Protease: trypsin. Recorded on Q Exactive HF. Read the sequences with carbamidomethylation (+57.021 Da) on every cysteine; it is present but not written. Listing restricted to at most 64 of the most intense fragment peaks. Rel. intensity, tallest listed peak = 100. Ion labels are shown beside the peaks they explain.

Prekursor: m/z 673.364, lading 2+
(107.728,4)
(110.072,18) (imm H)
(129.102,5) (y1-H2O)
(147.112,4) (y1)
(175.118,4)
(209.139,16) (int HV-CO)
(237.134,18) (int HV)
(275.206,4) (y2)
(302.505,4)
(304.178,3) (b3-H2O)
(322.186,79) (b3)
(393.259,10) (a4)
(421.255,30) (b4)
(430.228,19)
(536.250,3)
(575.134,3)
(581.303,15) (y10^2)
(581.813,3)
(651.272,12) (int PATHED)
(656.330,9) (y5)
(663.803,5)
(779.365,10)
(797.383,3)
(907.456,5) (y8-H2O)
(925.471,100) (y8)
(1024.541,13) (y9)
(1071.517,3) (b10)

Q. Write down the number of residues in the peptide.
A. 12 residues.

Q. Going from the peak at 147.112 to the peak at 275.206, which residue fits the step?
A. The peaks are 128.094 apart, matching lysine (K) with residue mass 128.095.

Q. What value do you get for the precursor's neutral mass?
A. Neutral mass = 2 × (m/z − 1.00728) = 1344.713 Da.

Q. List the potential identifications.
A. LAHVPATHEDKK [99%]

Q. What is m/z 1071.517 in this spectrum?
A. The signal at m/z 1071.517 is annotated b10: the first 10 residues (LAHVPATHED), charge 1+.

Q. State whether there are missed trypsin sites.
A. Missed cleavage count: 1; located after K11.

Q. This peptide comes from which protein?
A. TROVE domain-containing protein (100120795, A0A7M7G5R2), residues 191 to 202.